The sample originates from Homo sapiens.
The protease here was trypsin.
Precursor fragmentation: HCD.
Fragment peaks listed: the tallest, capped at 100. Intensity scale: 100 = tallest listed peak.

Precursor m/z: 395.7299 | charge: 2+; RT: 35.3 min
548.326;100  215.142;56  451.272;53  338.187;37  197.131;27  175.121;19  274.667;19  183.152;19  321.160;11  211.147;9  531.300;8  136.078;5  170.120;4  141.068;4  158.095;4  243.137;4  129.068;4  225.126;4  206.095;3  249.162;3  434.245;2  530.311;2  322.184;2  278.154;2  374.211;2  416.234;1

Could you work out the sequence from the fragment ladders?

At charge 2+, a precursor m/z of 395.7299 gives a neutral mass of 789.445 Da.

In the y series, reading runs from the C-terminus and begins at water plus a proton (19.018):
y1 175.121: +156.103 = R
y2 338.187: +163.066 = Y
y3 451.272: +113.085 = L/I
y4 548.326: +97.054 = P
Difference between MH+ and the last y ion: 242.13 = a gap that could be E + L/I, or K + N

The steps fix [242.13 Da]PLYR, where a mass stands for residues that they leave open. L stands for leucine or isoleucine, which have the same mass.

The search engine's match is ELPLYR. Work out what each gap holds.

- EL: calculated 242.127, observed 242.13
Whole peptide: calculated 789.438 Da, measured 789.445.

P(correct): 0.95
Peak labels:
175.12,y1
338.19,y2
451.27,y3
548.33,y4
274.67,y4²⁺
243.14,b2
158.10,y1-NH3
321.16,y2-NH3
434.25,y3-NH3
530.31,y4-H2O
531.30,y4-NH3
225.13,b2-H2O
322.18,b3-H2O
215.14,a2
183.15,int(LP-CO)
211.15,int(LP)
374.21,int(PLY)
136.08,immonium Y